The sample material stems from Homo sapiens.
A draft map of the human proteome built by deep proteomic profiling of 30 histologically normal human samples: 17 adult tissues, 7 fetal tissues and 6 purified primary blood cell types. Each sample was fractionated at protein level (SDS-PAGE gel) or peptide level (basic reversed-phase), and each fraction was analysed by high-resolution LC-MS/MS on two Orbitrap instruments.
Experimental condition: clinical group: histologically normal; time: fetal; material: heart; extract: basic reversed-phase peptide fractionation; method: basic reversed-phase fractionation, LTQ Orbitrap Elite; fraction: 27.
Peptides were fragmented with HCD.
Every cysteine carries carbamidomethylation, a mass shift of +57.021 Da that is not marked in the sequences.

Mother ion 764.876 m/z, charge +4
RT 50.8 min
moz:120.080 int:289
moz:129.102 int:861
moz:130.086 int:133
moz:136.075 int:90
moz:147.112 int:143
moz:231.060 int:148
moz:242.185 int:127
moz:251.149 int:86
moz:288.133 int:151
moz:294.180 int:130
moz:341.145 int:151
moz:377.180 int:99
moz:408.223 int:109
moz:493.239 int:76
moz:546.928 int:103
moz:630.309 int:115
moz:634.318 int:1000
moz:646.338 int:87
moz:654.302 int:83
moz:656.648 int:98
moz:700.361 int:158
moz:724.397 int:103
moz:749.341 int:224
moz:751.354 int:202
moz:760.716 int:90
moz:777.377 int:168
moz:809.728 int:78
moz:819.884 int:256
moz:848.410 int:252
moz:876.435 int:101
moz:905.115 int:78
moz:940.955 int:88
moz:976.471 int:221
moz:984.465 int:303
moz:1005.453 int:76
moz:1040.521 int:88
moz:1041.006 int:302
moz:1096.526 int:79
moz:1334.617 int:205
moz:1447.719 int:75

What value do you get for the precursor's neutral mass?
It is 3055.475 Da, since (m/z − 1.00728) × 4 gives that value.

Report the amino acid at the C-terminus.
Lysine [K].

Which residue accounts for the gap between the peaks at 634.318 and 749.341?
Peak-to-peak difference 115.023; matches aspartate (D), residue mass 115.027.

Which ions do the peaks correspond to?
634.32	y5
129.10	y1-H2O
984.47	y16(2+)
1041.01	y17(2+)
120.08	Imm-F
819.88	y13(2+)
848.41	b8
749.34	y6
976.47	b9
751.35	y12(2+)
777.38	b7
341.15	PEN internal
231.06	b2
147.11	y1
130.09	y1-NH3
294.18	y2
242.19	LK internal
630.31	b6
408.22	y3
546.93	y13(3+)
876.44	y14(2+)
377.18	GTFA internal
656.65	y16(3+)
940.96	y15(2+)
251.15	LH internal
1096.53	b19-NH3(2+)
905.12	y23(3+)
809.73	y20(3+)
493.24	y8(2+)

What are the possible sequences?
DDLKGTFAQLSELHCDKLHVDPENFK
ID confidence: firm, 99%

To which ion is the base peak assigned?
m/z 634.318 is labelled y5, which refers to the last 5 residues (PENFK), charge 1+.

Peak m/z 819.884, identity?
Peak m/z 819.884 -> y13(2+): the last 13 residues (HCDKLHVDPENFK), charge 2+.

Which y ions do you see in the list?
y1, y2, y3, y5, y6, y8, y12, y13, y14, y15, y16, y17, y20 and y23.